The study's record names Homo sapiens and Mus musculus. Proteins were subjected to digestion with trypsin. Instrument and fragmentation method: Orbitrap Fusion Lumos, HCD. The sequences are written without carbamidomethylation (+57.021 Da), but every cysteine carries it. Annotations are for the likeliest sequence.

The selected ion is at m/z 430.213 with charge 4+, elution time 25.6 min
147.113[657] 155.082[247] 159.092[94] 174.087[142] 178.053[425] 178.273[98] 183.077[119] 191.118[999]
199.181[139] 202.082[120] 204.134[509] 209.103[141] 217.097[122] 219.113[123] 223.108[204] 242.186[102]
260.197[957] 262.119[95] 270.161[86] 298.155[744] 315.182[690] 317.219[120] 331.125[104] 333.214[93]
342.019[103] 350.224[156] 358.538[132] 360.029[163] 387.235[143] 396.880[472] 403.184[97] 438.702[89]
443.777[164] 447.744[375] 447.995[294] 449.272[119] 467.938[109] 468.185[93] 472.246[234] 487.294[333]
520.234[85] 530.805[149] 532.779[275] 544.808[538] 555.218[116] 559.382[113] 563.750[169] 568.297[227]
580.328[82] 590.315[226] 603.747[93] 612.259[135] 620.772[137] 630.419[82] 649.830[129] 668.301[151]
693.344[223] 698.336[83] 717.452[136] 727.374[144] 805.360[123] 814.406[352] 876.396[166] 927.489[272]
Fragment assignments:
147.11: y_1
191.12: a_2
219.11: b_2
242.19: y_2-H2O
260.20: y_2
331.13: int. SQD
468.19: int. HSQD
532.78: y_9 2+
568.30: y_10 2+
590.32: y_5
649.83: y_11 2+
693.34: y_12 2+
727.37: y_6
814.41: y_7
927.49: y_8
Likeliest peptide: AFNSYAHLSHSQDIK 99%
Formula: C76H112N22O24
From protein: Transcription factor 20 (TCF20, Q9UGU0)
Order not shown by the fragments: A1-F2, S11-D13